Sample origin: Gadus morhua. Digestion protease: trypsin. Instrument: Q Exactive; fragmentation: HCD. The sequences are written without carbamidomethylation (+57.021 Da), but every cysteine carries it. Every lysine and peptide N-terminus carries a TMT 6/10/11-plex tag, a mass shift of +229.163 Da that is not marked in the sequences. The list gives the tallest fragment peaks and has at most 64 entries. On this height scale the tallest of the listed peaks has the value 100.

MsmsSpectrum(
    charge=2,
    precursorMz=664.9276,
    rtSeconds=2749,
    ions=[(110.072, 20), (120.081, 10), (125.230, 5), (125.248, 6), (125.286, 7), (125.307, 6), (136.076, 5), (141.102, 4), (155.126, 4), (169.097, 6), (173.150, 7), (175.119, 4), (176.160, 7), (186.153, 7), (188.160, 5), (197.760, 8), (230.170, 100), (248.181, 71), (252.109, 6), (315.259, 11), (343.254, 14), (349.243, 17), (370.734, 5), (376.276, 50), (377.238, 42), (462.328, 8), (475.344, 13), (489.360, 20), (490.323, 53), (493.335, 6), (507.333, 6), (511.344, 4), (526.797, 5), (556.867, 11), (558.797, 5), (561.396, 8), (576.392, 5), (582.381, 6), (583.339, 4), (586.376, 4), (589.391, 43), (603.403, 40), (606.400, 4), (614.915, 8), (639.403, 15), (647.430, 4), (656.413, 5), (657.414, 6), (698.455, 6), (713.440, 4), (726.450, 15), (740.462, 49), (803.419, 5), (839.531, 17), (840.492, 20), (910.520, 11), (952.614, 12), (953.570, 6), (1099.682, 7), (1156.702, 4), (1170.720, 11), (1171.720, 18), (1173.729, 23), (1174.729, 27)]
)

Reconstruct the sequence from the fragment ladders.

From precursor m/z 664.9276 and charge 2+, the neutral mass comes to 1327.841 Da.

y series from the C-terminal end, starting value H2O + H+ (19.018):
y1 376.276: +357.258 = K(+229.16)
y2 489.360: +113.084 = L/I
y3 603.403: +114.043 = N
y4 740.462: +137.059 = H
y5 839.531: +99.069 = V
y6 952.614: +113.083 = L/I
Last y ion to whole peptide (MH+): 376.23 = F with the terminal +229.16

From the N-terminus, the b series, with one proton (1.007) as its origin:
b1 377.238: +376.231 = F with the terminal +229.16
b2 490.323: +113.085 = L/I
b3 589.391: +99.068 = V
b4 726.450: +137.059 = H
b5 840.492: +114.042 = N
b6 953.570: +113.078 = L/I
From: last b ion; to: whole peptide (MH+ - H2O); difference: 357.27 = K(+229.16)

For the matched peptide, FLVHNIK, the calculated mass is 1327.838 Da. Caveat: nothing in these steps tells L from I.

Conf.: secure
Assigned peaks: whole tag 230.170, b2 490.323, y1 376.276, y4 740.462, b3 589.391, b1 377.238, y3 603.403, b5 840.492, y2 489.360, Imm-H 110.072, y5 839.531, a1 349.243, b4 726.450, y6 952.614, Imm-F 120.081, a2 462.328, a3 561.396, b6 953.570, int HN 252.109, a4 698.455, p-NH3++ 656.413, y4++ 370.734, y3-NH3 586.376